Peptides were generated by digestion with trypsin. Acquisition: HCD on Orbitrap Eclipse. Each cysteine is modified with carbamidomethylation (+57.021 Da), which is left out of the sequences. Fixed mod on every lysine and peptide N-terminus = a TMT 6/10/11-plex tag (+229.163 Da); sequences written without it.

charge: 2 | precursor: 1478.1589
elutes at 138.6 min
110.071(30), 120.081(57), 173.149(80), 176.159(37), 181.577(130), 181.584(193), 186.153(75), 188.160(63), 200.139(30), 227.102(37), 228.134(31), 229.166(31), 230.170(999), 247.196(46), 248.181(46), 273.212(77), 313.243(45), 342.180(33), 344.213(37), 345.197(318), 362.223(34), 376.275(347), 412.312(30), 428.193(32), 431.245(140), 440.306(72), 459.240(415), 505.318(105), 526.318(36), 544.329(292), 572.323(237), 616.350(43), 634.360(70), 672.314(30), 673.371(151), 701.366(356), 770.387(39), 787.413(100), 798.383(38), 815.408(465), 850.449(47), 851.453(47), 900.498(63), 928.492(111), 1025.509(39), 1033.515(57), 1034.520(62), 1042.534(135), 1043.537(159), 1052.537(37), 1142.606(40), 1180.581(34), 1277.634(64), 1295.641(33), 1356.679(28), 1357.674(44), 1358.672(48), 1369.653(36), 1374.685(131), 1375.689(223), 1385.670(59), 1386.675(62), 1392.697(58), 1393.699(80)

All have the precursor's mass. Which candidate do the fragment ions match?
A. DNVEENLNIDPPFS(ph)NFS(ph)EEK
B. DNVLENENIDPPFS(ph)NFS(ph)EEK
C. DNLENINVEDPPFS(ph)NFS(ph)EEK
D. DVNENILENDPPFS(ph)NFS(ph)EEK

Choice C (DNLENINVEDPPFS(ph)NFS(ph)EEK).

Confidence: almost certain
Fragment annotation:
- 376.28: y1
- 505.32: y2
- 634.36: y3
- 345.20: b1
- 459.24: b2
- 572.32: b3
- 701.37: b4
- 815.41: b5
- 928.49: b6
- 1042.53: b7
- 1385.67: b10
- 616.35: y3-H2O
- 850.45: y5-H3PO4
- 798.38: b5-NH3
- 1025.51: b7-NH3
- 431.25: a2
- 544.33: a3
- 673.37: a4
- 787.41: a5
- 900.50: a6
- 1357.67: a10
- 200.14: internal NL-CO
- 228.13: internal NL
- 342.18: internal PPF
- 120.08: F immonium
- 230.17: cleaved tag
- 851.45: y5-H3PO4 isotope
- 1043.54: b7 isotope
- 1358.67: a10 isotope
- 1386.68: b10 isotope